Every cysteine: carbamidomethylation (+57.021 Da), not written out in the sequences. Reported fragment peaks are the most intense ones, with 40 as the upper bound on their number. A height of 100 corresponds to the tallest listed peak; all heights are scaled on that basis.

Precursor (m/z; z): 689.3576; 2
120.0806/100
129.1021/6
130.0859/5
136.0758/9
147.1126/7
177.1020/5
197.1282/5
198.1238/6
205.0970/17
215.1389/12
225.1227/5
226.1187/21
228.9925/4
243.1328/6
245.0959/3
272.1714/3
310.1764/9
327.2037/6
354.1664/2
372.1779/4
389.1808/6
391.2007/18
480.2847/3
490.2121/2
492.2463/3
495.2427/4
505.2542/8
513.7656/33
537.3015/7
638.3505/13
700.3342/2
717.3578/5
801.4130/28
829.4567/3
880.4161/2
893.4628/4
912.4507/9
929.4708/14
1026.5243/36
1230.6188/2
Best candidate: EIEIGFGAGIPM[+15.9949]K, 90%
Precursor mass error: -0.2 ppm; Share of listed intensity explained: 41%; Cleavages seen: 5 of 12; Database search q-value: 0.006; Neutral mass: 1376.701 Da; Stretches of unproven order: E1-I2, G5-I10, P11-M12
Fragment assignments: y1 = 147.1126, y3 = 391.2007, y9 = 893.4628, b2 = 243.1328, b3 = 372.1779, y1-H2O = 129.1021, y1-NH3 = 130.0859, y3-CH4SO = 327.2037, y9-CH4SO = 829.4567, b2-H2O = 225.1227, b3-H2O = 354.1664, a2 = 215.1389, Imm-F = 120.0806

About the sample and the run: Recorded for this sample: organism: Metallosphaera javensis; material: whole cells; treatment: none (host monoculture). The enzyme used for digestion was trypsin. Measured on Orbitrap Exploris 480 (HCD).